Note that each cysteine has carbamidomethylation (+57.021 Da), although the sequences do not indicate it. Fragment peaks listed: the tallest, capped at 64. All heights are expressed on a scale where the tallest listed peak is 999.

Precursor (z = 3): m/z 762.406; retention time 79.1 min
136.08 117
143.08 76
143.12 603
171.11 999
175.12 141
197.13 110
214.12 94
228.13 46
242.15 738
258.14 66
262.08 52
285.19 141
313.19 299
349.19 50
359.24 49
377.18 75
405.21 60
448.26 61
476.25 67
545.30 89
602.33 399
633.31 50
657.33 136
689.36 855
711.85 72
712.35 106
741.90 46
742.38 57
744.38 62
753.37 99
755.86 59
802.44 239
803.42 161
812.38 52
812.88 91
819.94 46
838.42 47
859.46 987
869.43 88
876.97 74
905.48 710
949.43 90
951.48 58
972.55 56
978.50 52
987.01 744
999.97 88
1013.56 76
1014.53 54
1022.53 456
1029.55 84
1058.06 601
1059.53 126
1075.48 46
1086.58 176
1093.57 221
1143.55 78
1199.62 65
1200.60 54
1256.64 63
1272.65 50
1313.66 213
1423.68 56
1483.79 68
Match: VAAAYGNRPLGEGGIGLSGGEALR
Confidence in the match: very high
Matched intensity: 84%
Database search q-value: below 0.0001
Neutral mass: 2284.196 Da
Residues the ladder does not order: P9-L10, G11-E12, G20-E21, A22-L23
Annotation:
- y1, 175.12
- y3, 359.24
- y5, 545.30
- y6, 602.33
- y7, 689.36
- y8, 802.44
- y9, 859.46
- y10, 972.55
- y12, 1086.58
- y14, 1272.65
- y16²⁺, 741.90
- y17²⁺, 819.94
- y18²⁺, 876.97
- y19²⁺, 905.48
- y20²⁺, 987.01
- y21²⁺, 1022.53
- y22²⁺, 1058.06
- y23²⁺, 1093.57
- b2, 171.11
- b3, 242.15
- b4, 313.19
- b5, 476.25
- b10, 1013.56
- b12, 1199.62
- b13, 1256.64
- b14, 1313.66
- b14²⁺, 657.33
- b16²⁺, 742.38
- y20-NH3²⁺, 978.50
- a2, 143.12
- a4, 285.19
- a5, 448.26
- int(AA), 143.08
- int(AAA), 214.12
- int(GGI), 228.13
- int(GLS), 258.14
- int(AAAY), 377.18
- immonium Y, 136.08

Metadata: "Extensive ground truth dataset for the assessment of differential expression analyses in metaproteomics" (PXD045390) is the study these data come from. Proteins were cut into peptides with trypsin. The mass spectrometer used was Orbitrap Exploris 480, with HCD as the fragmentation method.